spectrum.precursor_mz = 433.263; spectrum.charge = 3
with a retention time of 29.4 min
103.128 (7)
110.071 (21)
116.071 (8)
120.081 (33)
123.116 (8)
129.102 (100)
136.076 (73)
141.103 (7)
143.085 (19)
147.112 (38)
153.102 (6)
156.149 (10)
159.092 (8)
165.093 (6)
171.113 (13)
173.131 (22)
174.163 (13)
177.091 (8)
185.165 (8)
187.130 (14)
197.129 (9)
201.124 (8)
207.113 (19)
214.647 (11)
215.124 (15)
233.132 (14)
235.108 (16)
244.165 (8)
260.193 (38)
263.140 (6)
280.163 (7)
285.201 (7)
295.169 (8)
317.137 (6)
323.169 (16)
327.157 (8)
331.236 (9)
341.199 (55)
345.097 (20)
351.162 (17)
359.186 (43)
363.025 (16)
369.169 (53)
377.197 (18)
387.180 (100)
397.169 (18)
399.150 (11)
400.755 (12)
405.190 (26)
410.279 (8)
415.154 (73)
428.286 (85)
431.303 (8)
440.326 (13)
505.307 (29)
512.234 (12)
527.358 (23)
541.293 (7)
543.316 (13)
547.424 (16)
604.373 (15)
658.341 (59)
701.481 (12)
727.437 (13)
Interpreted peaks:
147.112	y1
260.193	y2
331.236	y3
428.286	y4
214.647	y4++
543.316	y5
658.341	y6
440.326	b4
527.358	b5
129.102	y1-H2O
410.279	y4-H2O
399.150	int DDPA
Assignment: KVLVSLDDPALK
Assignment confidence: 0.99
Modifications: none; Chemical formula: C59H104N14O18; Calculated mass: 1296.7653 Da; Matched intensity: 29%; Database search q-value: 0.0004; Stretches of unproven order: K1-V4

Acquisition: The peptides come from proteins digested with trypsin.